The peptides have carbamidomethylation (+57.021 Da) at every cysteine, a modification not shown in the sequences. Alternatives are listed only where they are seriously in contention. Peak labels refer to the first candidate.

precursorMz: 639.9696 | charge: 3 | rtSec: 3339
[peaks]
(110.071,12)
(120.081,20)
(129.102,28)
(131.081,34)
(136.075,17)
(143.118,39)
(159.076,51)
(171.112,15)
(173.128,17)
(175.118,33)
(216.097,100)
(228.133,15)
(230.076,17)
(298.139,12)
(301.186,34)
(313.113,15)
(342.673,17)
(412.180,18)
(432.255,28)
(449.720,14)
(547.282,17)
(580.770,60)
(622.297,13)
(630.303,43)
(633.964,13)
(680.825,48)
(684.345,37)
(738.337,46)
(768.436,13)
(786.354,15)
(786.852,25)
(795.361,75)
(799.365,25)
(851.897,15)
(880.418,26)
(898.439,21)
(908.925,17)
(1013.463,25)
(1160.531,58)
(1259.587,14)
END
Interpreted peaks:
175.118 y1
432.255 y3
547.282 y4
684.345 y5
342.673 y5(2+)
799.365 y6
898.439 y7
449.720 y7(2+)
1013.463 y8
1160.531 y9
580.770 y9(2+)
1259.587 y10
630.303 y10(2+)
680.825 y11(2+)
738.337 y12(2+)
795.361 y13(2+)
851.897 y14(2+)
880.418 y15(2+)
908.925 y16(2+)
159.076 b2
216.097 b3
786.354 y13-18(2+)
786.852 y13-17(2+)
131.081 a2
633.964 p-18(3+)
143.118 internal GL-28
171.112 internal GL
228.133 internal LN
230.076 internal ND
110.071 immonium H
120.081 immonium F
Candidate: TGGLNDTVFDVDHDKER
Confidence in the match: almost certain
Close rivals: none
Share of listed intensity explained: 85%
Taxon: Marchantia polymorpha

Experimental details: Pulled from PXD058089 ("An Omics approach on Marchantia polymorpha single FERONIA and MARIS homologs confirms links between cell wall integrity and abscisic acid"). The origin of the sample is Marchantia polymorpha. Experimental condition: run type: fraction series; material: thallus with rhizoids; pooled conditions: Tak-1, Tak-2, Mpfer-1, Mpmri-1; extract: strong cation exchange fractionation; fraction: SCX fraction 7. The digesting enzyme was trypsin. Spectra were recorded on Q Exactive Plus using HCD fragmentation.